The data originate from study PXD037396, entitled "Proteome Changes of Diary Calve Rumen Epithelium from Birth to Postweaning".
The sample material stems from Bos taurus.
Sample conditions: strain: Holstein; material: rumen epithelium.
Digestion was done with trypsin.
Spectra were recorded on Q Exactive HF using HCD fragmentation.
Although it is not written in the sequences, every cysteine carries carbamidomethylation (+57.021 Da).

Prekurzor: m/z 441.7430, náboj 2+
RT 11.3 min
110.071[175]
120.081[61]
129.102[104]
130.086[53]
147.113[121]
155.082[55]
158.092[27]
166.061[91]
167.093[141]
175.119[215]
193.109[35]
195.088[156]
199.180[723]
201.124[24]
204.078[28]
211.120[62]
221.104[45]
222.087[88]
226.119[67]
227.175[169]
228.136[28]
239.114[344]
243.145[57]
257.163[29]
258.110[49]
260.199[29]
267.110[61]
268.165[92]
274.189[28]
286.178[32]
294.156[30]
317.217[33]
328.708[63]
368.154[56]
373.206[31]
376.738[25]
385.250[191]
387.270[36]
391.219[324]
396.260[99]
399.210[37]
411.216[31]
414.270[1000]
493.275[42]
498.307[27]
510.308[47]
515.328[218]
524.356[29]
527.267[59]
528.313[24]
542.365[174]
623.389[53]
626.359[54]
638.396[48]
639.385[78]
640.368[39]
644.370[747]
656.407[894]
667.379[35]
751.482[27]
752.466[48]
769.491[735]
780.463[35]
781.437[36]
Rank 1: HTEQVLR
Assignment confidence: very high
Mods: none
Formula: C37H63N13O12
Error: -0.5 ppm
Share of listed intensity explained: 24%
Source protein: Mitochondrial inner membrane m-AAA protease component paraplegin (SPG7, A0AAA9SJL3)
Protein's organism: Bos taurus
Neutral mass: 881.471 Da
Order not fixed by the main ion series: V5-L6
Peaks accounted for:
| m/z | ion |
|---|---|
| 644.37 | y5 |
| 239.11 | b2 |
| 515.33 | y4 |
| 175.12 | y1 |
| 110.07 | imm(H) |
| 211.12 | a2 |
| 368.15 | b3 |
| 626.36 | y5-H2O |
| 221.10 | b2-H2O |
| 387.27 | y3 |
| 373.21 | y6++ |
| 498.31 | y4-NH3 |
| 158.09 | y1-NH3 |
Probably co-isolated: ILNKPGLK, 2+, precursor 441.79. Ions: y1 147.11, b2 227.18, y3 317.22, y4 414.27, y5 542.37, b6 623.39, y6 656.41, y7 769.49